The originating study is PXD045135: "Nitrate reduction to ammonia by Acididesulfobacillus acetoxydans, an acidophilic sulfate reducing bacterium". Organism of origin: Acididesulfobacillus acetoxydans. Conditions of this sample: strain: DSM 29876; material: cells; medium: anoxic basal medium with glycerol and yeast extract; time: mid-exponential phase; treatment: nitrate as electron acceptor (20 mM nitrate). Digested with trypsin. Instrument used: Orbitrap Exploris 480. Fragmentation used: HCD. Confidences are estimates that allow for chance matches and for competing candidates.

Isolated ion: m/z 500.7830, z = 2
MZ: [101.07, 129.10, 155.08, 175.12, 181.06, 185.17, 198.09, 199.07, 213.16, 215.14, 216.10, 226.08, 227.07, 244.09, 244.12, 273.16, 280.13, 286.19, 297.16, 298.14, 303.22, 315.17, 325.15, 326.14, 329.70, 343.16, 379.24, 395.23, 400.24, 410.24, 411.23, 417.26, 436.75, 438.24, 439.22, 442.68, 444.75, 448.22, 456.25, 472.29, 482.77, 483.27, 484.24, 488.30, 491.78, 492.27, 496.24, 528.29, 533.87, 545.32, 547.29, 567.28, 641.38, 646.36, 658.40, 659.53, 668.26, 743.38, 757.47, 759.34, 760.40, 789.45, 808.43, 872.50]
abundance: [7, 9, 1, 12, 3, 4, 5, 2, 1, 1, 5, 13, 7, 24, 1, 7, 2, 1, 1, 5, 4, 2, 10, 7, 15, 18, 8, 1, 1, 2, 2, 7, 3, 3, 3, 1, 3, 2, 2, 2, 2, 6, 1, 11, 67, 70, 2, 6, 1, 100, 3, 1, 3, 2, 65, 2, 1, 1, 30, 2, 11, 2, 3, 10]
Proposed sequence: QDVLGANKR 99%
PTMs: none; Molecular formula: C41H73N15O14; Intensity explained: 87%; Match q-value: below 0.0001; Source protein: Glycoside hydrolase superfamily (DEACI_0510, A0A8S0XAI4); Taxon: Acididesulfobacillus acetoxydans; Neutral mass: 999.551 Da; Order not shown by the fragments: none
Identified fragments: 101.07 = a1+, 175.12 = y1+, 185.17 = internal VL-CO, 213.16 = internal VL, 216.10 = a2+, 226.08 = b2-H2O+, 227.07 = b2-NH3+, 244.09 = b2+, 273.16 = y5++, 286.19 = y2-NH3+, 303.22 = y2+, 315.17 = a3+, 325.15 = b3-H2O+, 326.14 = b3-NH3+, 329.70 = y6++, 343.16 = b3+, 379.24 = y7++, 400.24 = y3-NH3+, 417.26 = y3+, 436.75 = y8++, 438.24 = b4-H2O+, 439.22 = b4-NH3+, 456.25 = b4+, 488.30 = y4+, 491.78 = parent-H2O++, 492.27 = parent-NH3++, 496.24 = b5-NH3+, 528.29 = y5-NH3+, 545.32 = y5+, 567.28 = b6-NH3+, 641.38 = y6-NH3+, 658.40 = y6+, 757.47 = y7+, 808.43 = b8-H2O+, 872.50 = y8+